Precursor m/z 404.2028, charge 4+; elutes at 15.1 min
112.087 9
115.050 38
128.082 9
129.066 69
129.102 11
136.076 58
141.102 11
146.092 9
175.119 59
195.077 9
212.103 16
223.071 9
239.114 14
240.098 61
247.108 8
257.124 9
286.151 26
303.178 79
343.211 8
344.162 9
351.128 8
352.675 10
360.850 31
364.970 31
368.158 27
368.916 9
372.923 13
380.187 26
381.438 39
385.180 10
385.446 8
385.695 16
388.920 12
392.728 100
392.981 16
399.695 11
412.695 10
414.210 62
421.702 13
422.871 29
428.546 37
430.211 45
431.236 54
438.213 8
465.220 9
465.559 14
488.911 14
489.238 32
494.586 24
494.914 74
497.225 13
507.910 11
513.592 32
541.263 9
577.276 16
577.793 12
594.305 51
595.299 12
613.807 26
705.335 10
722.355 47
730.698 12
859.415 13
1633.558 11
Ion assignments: {"y2": 303.178, "y3-NH3": 414.210, "b2-NH3": 240.098, "y1": 175.119, "imm(Y)": 136.076, "y3": 431.236, "y4": 594.305, "y5": 722.355, "y6^2+": 430.211, "b3-NH3": 368.158, "y2-NH3": 286.151, "y4-NH3": 577.276, "b2-H2O": 239.114, "y6-NH3^2+": 421.702, "y6": 859.415, "precursor-H2O^4+": 399.695, "y5-NH3": 705.335, "b3": 385.180, "imm(R-NH3)": 112.087, "b2": 257.124, "b6-NH3^2+": 438.213}
Putative peptide: QQQQK[GG]HQYQQR (0.99)
Chemical formula: C66H104N26O22
Theoretical neutral mass: 1612.7818 Da
Bond coverage: 8 of 10
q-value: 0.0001
From protein: Eukaryotic translation initiation factor 3 subunit H (Eif3h, Q91WK2)
Precursor neutral mass: 1612.782 Da

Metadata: Taxon: Mus musculus. The study profiles protein ubiquitination in mouse macrophages polarized by different stimuli. Macrophages treated with PBS (control), LPS (pro-inflammatory) or IL-4 (alternative stimulation) were subjected to ubiquitin-remnant (K-ε-GG) peptide enrichment and label-free LC-MS/MS, one run per condition. Recorded for this sample: material: macrophages; treatment: vehicle (PBS); extract: K-ε-GG ubiquitin remnant peptide enrichment. Proteins were proteolysed with trypsin. The fragmentation method was HCD, and the measurements were made on Q Exactive.